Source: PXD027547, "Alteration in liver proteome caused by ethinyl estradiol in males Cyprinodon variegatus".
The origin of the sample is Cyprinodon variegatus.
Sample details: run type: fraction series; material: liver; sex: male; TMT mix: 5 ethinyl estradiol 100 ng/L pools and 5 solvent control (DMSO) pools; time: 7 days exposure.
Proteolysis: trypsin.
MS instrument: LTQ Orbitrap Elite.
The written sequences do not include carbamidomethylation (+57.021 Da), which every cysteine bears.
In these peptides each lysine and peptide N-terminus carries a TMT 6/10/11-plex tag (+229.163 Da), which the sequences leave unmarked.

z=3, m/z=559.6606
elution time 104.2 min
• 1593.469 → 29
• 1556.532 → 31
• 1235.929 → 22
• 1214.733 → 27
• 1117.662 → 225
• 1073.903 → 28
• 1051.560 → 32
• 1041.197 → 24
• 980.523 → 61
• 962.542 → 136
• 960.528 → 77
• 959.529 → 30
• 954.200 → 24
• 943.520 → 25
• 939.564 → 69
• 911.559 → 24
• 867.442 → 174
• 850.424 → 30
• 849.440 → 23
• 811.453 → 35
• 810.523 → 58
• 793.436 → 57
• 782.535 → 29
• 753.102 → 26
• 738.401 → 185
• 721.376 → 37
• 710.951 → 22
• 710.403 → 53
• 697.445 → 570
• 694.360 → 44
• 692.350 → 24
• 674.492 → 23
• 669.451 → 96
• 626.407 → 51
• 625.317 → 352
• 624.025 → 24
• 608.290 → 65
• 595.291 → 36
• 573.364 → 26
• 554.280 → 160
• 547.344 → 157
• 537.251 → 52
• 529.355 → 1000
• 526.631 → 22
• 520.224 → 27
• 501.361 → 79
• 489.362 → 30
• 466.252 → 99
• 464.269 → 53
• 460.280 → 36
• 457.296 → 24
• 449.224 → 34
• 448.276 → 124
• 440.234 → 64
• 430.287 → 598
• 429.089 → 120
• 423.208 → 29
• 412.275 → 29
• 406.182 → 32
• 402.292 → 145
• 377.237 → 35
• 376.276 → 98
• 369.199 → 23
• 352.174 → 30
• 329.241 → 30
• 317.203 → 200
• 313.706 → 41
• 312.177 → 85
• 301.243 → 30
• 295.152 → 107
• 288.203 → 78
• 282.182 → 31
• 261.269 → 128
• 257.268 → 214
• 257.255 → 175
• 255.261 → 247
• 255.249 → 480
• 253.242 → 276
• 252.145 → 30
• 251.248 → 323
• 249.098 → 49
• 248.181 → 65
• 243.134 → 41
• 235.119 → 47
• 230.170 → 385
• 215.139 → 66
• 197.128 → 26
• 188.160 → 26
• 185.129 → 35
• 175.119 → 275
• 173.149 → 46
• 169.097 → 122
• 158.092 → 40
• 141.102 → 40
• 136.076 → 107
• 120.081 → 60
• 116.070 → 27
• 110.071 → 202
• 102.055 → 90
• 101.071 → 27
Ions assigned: 175.119: y1; 312.177: y2; 440.234: y3; 554.280: y4; 625.317: y5; 738.401: y6; 867.442: y7; 980.523: y8; 1051.560: y9; 317.203: b1; 430.287: b2; 529.355: b3; 626.407: b4; 697.445: b5; 810.523: b6; 939.564: b7; 158.092: y1-NH3; 295.152: y2-NH3; 423.208: y3-NH3; 537.251: y4-NH3; 608.290: y5-NH3; 721.376: y6-NH3; 849.440: y7-H2O; 850.424: y7-NH3; 412.275: b2-H2O; 402.292: a2; 501.361: a3; 669.451: a5; 782.535: a6; 141.102: int PA-CO; 169.097: int PA; 185.129: int AL; 197.128: int VP; 215.139: int LE-CO; 243.134: int LE; 282.182: int PAL; 101.071: Imm-Q; 102.055: Imm-E; 110.071: Imm-H; 230.170: intact tag
Peptide: SIVPALEIANQHR
Chance of being right: 0.99
PTMs: only the fixed ones; Formula: C71[13C]4H126N21[15N]O21; Calculated mass: 1675.9572 Da; Precursor mass error: +1.6 ppm; Matched intensity: 56%; Backbone bonds with an ion: 12 of 12; Taxon: Cyprinodon variegatus; Precursor neutral mass: 1675.960 Da; Order not fixed by the main ion series: none